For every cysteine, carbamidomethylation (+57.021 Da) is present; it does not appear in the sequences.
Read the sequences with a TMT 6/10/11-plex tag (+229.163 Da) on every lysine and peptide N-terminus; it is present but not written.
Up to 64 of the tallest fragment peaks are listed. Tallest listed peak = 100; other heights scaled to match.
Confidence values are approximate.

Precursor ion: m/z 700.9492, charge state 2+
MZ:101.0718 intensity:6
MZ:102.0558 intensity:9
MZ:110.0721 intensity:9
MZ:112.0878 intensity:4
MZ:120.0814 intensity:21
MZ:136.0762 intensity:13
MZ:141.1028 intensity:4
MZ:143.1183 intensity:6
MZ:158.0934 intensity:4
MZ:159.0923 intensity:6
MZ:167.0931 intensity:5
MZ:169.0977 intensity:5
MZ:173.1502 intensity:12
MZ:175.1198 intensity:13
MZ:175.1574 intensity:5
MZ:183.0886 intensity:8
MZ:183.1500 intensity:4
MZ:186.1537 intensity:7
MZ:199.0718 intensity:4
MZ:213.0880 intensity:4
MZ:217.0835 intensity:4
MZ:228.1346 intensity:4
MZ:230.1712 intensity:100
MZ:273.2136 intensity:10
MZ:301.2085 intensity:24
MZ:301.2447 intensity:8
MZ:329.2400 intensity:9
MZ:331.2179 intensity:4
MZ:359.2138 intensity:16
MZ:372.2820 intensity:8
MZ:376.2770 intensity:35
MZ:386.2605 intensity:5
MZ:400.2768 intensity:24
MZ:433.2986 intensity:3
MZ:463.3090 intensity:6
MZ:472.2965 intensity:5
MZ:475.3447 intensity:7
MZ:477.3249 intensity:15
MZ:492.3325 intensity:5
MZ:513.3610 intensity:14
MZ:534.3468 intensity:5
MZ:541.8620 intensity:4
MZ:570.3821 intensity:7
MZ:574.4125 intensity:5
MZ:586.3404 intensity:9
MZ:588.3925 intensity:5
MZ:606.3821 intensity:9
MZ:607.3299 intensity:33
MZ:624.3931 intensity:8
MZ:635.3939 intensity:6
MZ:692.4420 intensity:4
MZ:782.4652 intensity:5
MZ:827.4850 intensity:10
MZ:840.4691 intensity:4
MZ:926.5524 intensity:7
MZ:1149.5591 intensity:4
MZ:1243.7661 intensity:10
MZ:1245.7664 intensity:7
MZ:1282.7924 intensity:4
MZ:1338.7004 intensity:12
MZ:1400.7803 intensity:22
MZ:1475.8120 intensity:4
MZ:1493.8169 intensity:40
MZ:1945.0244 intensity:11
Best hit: ELNLQVVK
Confidence in the match: secure
Other candidates: n/a
Formula: C58[13C]8H115N13[15N]2O17
Precursor error: +2.4 ppm
Share of listed intensity explained: 32%
Backbone bonds with an ion: 6 of 7
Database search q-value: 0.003
Protein match: Phasin (phaP1, Q0KBV4)
Protein positions: 35-42
Species: Cupriavidus necator
Stretches of unproven order: L4-Q5
Peak identities: 376.28 = y1 | 475.34 = y2 | 574.41 = y3 | 359.21 = b1 | 472.30 = b2 | 586.34 = b3 | 827.49 = b5 | 926.55 = b6 | 331.22 = a1 | 692.44 = prec-NH3++ | 101.07 = imm Q | 102.06 = imm E | 230.17 = whole tag

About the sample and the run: Sample species: Cupriavidus necator H16. Digested with trypsin. Instrument = Q Exactive. Fragments with a clear isotope pattern were recalculated as singly charged ions.